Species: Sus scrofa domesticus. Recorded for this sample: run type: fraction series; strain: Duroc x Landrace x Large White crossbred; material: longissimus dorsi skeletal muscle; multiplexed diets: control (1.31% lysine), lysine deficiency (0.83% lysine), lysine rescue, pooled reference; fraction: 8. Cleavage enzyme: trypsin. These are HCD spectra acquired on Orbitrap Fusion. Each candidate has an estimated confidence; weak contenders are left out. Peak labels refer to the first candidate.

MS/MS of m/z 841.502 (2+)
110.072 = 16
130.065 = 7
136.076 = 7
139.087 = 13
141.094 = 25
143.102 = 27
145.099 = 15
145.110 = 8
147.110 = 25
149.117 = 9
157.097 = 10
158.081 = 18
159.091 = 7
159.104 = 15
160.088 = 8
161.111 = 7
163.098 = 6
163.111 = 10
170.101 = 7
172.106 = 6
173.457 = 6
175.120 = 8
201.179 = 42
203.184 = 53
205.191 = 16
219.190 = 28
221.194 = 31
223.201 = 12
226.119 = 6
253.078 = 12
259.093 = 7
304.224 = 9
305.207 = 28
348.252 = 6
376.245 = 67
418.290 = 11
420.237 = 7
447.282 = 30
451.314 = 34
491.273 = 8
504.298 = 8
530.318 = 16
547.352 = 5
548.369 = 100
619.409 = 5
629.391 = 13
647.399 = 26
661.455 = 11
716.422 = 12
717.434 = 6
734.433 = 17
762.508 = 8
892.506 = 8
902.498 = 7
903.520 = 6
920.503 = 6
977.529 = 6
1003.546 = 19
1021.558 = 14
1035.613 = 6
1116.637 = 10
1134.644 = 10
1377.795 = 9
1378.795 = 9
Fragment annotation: immonium W (159.09) | a1 (348.25) | b1 (376.25) | b2 (447.28) | y1 (451.31) | b3-H2O (530.32) | y2 (548.37) | a4 (619.41) | b4-H2O (629.39) | b4 (647.40) | y3 (661.46) | b5-H2O (716.42) | b5 (734.43) | y4 (762.51) | b6-H2O (902.50) | b6 (920.50) | b7-H2O (1003.55) | b7 (1021.56) | y6 (1035.61) | b8-H2O (1116.64) | b8 (1134.64)
Proposed sequence: (+304.21)-AATVSWTLPK(+304.21)
Certainty: 99%
Mods: an iTRAQ 8-plex tag on the N-terminus and an iTRAQ 8-plex tag on K10
Calculated mass: 1681.0024 Da
Explained intensity: 42%
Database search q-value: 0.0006
Neutral mass: 1680.989 Da
Cleavage: one end was not made by the enzyme